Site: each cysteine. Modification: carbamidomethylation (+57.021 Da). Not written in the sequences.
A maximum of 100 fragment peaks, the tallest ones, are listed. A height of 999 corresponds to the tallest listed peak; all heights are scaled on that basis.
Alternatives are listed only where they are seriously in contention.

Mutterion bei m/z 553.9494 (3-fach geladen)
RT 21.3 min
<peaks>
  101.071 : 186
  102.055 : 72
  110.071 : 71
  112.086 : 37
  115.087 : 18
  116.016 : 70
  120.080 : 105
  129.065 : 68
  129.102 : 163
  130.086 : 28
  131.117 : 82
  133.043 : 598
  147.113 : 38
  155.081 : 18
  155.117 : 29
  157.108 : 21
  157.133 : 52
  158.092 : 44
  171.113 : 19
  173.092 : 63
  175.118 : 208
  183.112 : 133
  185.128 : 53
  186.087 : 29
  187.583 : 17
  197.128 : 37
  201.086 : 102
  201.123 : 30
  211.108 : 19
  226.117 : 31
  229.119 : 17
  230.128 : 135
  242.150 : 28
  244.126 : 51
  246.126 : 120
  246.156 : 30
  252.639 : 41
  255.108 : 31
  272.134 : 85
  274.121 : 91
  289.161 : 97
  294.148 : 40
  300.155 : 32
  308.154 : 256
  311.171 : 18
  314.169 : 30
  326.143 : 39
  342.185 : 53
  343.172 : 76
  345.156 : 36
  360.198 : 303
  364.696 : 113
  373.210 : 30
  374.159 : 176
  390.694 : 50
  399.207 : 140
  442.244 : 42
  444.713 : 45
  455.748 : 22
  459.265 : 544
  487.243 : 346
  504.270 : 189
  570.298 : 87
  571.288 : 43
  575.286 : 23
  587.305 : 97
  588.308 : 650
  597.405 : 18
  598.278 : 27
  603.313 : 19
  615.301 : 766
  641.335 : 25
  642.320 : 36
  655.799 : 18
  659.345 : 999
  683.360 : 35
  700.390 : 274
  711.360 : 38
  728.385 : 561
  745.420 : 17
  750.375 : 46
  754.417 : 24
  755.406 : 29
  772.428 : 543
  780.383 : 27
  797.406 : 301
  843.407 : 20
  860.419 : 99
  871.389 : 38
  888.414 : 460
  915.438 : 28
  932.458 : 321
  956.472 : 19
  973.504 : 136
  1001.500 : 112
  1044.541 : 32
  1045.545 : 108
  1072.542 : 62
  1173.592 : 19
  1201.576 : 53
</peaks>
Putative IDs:
  RGCLQLCLAEVANR: 99%
Formula: C67H118N24O21S2
Monoisotopic mass: 1658.8345 Da
Mass error: -4.9 ppm
Intensity explained: 81%
Precursor neutral mass: 1658.826 Da
Order not shown by the fragments: R1-C3
Assigned peaks:
101.071	imm. Q
102.055	imm. E
112.086	imm. R-NH3
133.043	imm. C(cam)
157.108	y1-H2O
157.133	internal LA-CO
158.092	y1-NH3
171.113	internal VA
173.092	internal AE-CO
175.118	y1
185.128	internal LA
186.087	internal AN
187.583	b3 2+
201.086	internal AE
201.123	internal EV-CO
211.108	internal EV-H2O
229.119	internal EV
242.150	internal LQ
244.126	b4 2+
246.126	internal CL-CO
272.134	y2-NH3
274.121	internal CL
289.161	y2
300.155	internal AEV
308.154	b5 2+
314.169	internal LAE
342.185	y3-H2O
343.172	y3-NH3
345.156	internal CLA
360.198	y3
364.696	b6 2+
374.159	b3
442.244	y4-NH3
444.713	b7 2+
459.265	y4
487.243	b4
570.298	y5-H2O
587.305	y10 2+
588.308	y5
598.278	b5-NH3
615.301	b5
641.335	y6-H2O
642.320	y6-NH3
659.345	y6
700.390	a6
711.360	b6-NH3
728.385	b6
754.417	y7-H2O
755.406	y7-NH3
772.428	y7
860.419	a7
871.389	b7-NH3
888.414	b7
915.438	y8-NH3
932.458	y8
973.504	a8
1001.500	b8
1044.541	a9
1045.545	y9
1072.542	b9
1173.592	y10
1201.576	b10

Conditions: The peptides result from digestion with trypsin. The mass spectrometer used for acquisition was Orbitrap Exploris 480.